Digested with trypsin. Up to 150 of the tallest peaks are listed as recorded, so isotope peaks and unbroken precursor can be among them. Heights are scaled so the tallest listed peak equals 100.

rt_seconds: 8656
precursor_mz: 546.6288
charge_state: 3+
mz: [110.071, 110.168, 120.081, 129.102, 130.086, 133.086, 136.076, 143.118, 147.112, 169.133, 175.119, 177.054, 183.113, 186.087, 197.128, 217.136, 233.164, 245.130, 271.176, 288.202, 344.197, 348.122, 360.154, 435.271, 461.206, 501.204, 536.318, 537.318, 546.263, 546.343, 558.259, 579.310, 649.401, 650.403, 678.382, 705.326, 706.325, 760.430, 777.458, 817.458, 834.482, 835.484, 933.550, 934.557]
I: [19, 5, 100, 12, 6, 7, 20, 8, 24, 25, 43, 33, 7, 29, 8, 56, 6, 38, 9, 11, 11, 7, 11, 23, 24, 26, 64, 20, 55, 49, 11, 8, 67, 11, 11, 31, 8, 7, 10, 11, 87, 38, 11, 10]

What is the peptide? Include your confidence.
IMTDPFVGQLTFIR
Match confidence: very high, 99%

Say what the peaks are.
120.081 imm F | 175.119 y1 | 186.087 int. GQ | 217.136 a2 | 245.130 b2 | 271.176 y2-NH3 | 288.202 y2 | 344.197 int. PFV | 348.122 int. MTD | 360.154 int. DPF | 435.271 y3 | 461.206 b4 | 536.318 y4 | 537.318 y4 isotope | 558.259 b5 | 649.401 y5 | 650.403 y5 isotope | 705.326 b6 | 706.325 b6 isotope | 760.430 y6-NH3 | 777.458 y6 | 817.458 y7-NH3 | 834.482 y7 | 835.484 y7 isotope | 933.550 y8 | 934.557 y8 isotope

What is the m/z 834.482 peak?
The signal at m/z 834.482 corresponds to y7, namely the last 7 residues (GQLTFIR), charge 1+.

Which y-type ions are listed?
y1, y2, y3, y4, y5, y6, y7 and y8.

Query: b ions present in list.
b2, b4, b5 and b6.